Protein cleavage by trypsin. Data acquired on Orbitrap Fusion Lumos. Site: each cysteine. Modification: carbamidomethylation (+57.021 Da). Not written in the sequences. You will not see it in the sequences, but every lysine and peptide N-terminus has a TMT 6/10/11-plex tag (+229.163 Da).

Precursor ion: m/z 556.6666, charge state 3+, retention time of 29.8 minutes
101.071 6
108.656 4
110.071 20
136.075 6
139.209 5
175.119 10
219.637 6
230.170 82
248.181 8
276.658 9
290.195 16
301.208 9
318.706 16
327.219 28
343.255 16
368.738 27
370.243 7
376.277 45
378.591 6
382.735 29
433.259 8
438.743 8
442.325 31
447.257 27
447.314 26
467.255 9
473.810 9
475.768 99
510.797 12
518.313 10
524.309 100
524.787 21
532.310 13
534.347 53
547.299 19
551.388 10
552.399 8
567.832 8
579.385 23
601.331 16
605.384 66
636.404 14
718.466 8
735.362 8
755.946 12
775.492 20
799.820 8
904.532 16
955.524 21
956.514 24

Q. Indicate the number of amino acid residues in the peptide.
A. Peptide length = 12 residues.

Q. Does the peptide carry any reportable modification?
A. The answer is no.

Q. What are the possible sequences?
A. {"LVHGQEGLASAK": "99%"}

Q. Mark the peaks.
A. 101.071 Q immonium | 110.071 H immonium | 230.170 cleaved tag | 290.195 b3 2+ | 318.706 b4 2+ | 343.255 b1 | 376.277 y1 | 382.735 b5 2+ | 438.743 b6-NH3 2+ | 442.325 b2 | 447.257 b6 2+ | 447.314 y2 | 467.255 b7-NH3 2+ | 475.768 b7 2+ | 532.310 b8 2+ | 534.347 y3 | 551.388 a3 | 567.832 b9 2+ | 579.385 b3 | 605.384 y4 | 636.404 b4 | 718.466 y5 | 775.492 y6 | 904.532 y7

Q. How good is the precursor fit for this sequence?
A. The theoretical m/z is 556.6663, which gives an error of +0.5 ppm.